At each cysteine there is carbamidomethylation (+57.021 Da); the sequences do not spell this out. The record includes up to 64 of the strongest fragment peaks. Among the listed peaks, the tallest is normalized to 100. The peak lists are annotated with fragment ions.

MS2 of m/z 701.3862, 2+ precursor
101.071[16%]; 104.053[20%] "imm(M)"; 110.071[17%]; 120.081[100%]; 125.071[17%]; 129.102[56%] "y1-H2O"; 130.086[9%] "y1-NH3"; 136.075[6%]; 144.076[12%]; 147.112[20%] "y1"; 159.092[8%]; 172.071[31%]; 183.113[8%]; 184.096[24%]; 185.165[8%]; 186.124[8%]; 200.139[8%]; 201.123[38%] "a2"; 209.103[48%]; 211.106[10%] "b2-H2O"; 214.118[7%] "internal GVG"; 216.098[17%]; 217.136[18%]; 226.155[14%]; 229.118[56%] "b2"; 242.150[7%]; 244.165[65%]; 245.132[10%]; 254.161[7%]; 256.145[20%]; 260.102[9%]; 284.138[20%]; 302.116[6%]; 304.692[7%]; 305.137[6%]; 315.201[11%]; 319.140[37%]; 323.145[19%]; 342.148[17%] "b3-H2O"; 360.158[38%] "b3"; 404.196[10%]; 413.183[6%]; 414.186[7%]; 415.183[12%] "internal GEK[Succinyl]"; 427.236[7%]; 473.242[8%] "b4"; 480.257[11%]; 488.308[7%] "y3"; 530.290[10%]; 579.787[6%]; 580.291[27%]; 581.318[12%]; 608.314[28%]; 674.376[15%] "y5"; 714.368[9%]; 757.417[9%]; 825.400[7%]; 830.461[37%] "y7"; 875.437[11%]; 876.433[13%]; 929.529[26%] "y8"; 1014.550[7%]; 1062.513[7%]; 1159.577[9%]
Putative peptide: EVMIVGVGEK[Succinyl]IK [99%]
PTMs: succinylation on K10 | Formula: C62H108N14O20S | Monoisotopic mass: 1400.7585 Da | Intensity explained: 32% | Bonds covered: 7 of 11 | Protein: ATP synthase F(1) complex subunit gamma, mitochondrial (Atp5f1c, Q91VR2) | Position in protein: 127-138 | Protein's organism: Mus musculus | Neutral mass: 1400.758 Da | Residues the ladder does not order: E1-V2, G6-V7, G8-E9, K10-I11

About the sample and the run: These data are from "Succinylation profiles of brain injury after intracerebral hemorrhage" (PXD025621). Organism(s): Mus musculus. The sample: strain: C57BL/6; material: brain tissue; treatment: sham (saline injection); time: 3 days after surgery; extract: succinyllysine-enriched peptides. enzyme=trypsin. The mass spectrometer used was Q Exactive HF, with HCD as the fragmentation method.